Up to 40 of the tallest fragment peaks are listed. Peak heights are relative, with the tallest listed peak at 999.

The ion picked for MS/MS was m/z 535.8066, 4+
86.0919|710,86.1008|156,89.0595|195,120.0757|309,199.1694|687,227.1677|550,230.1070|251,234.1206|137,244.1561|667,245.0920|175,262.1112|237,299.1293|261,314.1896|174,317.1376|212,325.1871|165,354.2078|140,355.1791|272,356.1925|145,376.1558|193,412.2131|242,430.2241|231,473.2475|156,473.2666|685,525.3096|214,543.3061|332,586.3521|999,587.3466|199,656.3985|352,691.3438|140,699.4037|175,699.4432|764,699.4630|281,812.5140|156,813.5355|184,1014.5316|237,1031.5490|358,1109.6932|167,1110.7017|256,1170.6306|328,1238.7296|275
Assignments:
356.1925  internal QIN
430.2241  internal LSTQ
473.2666  y4
525.3096  b5-H2O
543.3061  b5
586.3521  y5
656.3985  b6
699.4432  y6
812.5140  y7
1014.5316  b9-NH3
1031.5490  b9
1109.6932  y10
Potential peptides:
1) ILSTQINFNPSLLLLTQPK	90%
Mods: none
Theoretical neutral mass: 2139.2303 Da
Intensity explained: 38%
Backbone bonds with an ion: 7 of 18
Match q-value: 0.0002

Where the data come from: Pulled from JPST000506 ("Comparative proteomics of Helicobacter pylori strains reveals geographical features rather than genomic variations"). Sample conditions: organism: Helicobacter pylori. Proteins were subjected to digestion with trypsin.